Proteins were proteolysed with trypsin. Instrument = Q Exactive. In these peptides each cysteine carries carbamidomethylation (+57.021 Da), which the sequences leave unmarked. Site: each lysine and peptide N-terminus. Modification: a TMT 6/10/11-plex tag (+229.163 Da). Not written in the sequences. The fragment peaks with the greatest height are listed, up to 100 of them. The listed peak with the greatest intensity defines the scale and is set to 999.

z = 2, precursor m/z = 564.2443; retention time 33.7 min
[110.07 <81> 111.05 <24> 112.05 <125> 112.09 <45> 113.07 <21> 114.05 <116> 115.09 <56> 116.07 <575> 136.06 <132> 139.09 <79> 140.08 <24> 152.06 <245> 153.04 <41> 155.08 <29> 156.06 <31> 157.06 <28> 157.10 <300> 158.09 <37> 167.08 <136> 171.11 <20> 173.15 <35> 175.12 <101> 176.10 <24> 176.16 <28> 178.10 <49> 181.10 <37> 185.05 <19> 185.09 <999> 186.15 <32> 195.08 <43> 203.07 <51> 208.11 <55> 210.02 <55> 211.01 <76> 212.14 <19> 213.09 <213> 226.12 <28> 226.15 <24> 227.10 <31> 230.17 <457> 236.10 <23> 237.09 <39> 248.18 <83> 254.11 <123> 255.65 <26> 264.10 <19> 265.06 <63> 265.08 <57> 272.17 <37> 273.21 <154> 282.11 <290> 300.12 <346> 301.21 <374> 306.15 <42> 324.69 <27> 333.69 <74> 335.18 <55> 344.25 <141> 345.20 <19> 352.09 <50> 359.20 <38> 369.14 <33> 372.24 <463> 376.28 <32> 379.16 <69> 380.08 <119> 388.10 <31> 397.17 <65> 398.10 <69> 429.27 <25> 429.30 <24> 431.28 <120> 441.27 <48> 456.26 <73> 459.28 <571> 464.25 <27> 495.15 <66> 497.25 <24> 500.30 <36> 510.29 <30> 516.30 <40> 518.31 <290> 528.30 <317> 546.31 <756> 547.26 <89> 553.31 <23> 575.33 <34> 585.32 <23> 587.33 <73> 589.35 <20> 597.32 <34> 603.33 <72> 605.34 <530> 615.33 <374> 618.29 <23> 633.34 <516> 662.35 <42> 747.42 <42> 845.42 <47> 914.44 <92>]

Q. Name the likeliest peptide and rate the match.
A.
* AASSSPDS(ph)P: 99%

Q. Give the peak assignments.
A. 116.07 y1+; 398.10 y3+; 495.15 y4+; 301.21 b1+; 372.24 b2+; 459.28 b3+; 546.31 b4+; 633.34 b5+; 845.42 b7+; 185.09 y2-H3PO4+; 265.06 y2-H2O+; 300.12 y3-H3PO4+; 380.08 y3-H2O+; 397.17 y4-H3PO4+; 441.27 b3-H2O+; 528.30 b4-H2O+; 615.33 b5-H2O+; 914.44 b8-H3PO4+; 273.21 a1+; 344.25 a2+; 431.28 a3+; 518.31 a4+; 605.34 a5+; 213.09 internal PD; 230.17 whole tag

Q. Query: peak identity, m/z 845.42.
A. The ion at m/z 845.42 is b7+, corresponding to the first 7 residues (AASSSPD), charge 1+.